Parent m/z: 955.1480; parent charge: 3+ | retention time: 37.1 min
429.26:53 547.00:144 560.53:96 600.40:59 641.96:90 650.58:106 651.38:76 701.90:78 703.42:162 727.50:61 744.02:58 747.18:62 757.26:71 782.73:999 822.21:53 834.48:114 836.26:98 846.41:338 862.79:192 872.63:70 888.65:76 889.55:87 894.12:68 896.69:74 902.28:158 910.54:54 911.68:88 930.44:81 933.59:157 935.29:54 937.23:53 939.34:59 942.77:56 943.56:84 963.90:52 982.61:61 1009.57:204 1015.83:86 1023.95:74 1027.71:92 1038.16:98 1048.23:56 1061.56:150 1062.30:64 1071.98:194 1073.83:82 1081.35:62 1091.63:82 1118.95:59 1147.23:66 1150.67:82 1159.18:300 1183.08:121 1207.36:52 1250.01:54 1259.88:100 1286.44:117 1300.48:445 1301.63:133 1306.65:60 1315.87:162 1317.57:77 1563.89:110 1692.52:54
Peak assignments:
mz,ion
703.42,y7
834.48,y8
1061.56,y10
1563.89,y14
782.73,y14++
1009.57,y19++
600.40,b5
943.56,b8
1300.48,b12
902.28,b16++
1015.83,b18++
1159.18,b21++
1315.87,b24++
930.44,y9-NH3
1071.98,b19-H2O++
1306.65,b24-H2O++
836.26,b15-H2O++ or b15-NH3++
846.41,b7 or y16++
1301.63,b12 M+1
Best hit: VYSHLMDPQTGAPYQNNLMGVSIISK
ID confidence: probable, 90%
Other candidates: n/a
Elemental formula: C126H199N33O39S2 | Theoretical neutral mass: 2862.4044 Da | Precursor error: +6.2 ppm | Explained intensity: 53% | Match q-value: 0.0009 | Protein: FAD:protein FMN transferase (apbE1, F9UMN9) | Organism: Lactiplantibacillus plantarum

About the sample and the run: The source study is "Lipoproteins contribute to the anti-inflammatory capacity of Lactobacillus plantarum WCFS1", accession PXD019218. The origin of the sample is Lactiplantibacillus plantarum WCFS1. Lactobacillus plantarum WCFS1 wild type and its lgt (prolipoprotein diacylglyceryl transferase) deletion mutant were compared by proteomics of culture supernatant proteins. The aim was to see how loss of lipoprotein acylation changes the secreted proteins, including release of lipoproteins. Recorded for this sample: strain: WCFS1; material: culture supernatant proteins; medium: chemically defined medium; extract: TCA precipitation, SDS-PAGE gel slices; genotype: lgt deletion mutant; fraction: gel slice 5. Digestion enzyme: trypsin. Instrument: LTQ Orbitrap, CID. Fragment masses are of low resolution, good to about 0.5 m/z.